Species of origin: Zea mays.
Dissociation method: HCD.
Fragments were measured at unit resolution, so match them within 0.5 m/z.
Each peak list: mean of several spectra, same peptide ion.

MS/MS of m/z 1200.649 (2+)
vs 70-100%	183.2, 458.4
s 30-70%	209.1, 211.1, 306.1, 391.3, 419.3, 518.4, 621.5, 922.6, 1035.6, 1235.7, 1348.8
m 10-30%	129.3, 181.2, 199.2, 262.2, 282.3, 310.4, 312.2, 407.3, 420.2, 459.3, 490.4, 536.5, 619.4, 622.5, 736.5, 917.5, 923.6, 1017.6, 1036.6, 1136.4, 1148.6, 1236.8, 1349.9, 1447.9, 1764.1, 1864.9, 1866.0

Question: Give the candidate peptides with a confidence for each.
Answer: EPPLVTTNTVLSILSVDYPVDK - 99%

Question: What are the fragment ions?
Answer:
* 129.3 = y1-H2O+
* 199.2 = a2+
* 209.1 = b2-H2O+
* 262.2 = y2+
* 306.1 = b3-H2O+
* 419.3 = b4-H2O+
* 420.2 = b4-H2O+ iso1
* 458.4 = y4+
* 459.3 = y4+ iso1
* 518.4 = b5-H2O+
* 536.5 = b5+
* 619.4 = b6-H2O+
* 621.5 = y5+
* 622.5 = y5+ iso1
* 736.5 = y6+
* 922.6 = y8+
* 923.6 = y8+ iso1
* 1017.6 = y9-H2O+
* 1035.6 = y9+
* 1036.6 = y9+ iso1
* 1136.4 = y21++
* 1148.6 = y10+
* 1235.7 = y11+
* 1236.8 = y11+ iso1
* 1348.8 = y12+
* 1349.9 = y12+ iso1
* 1447.9 = y13+
* 1764.1 = y16+
* 1864.9 = y17+
* 1866.0 = y17+ iso1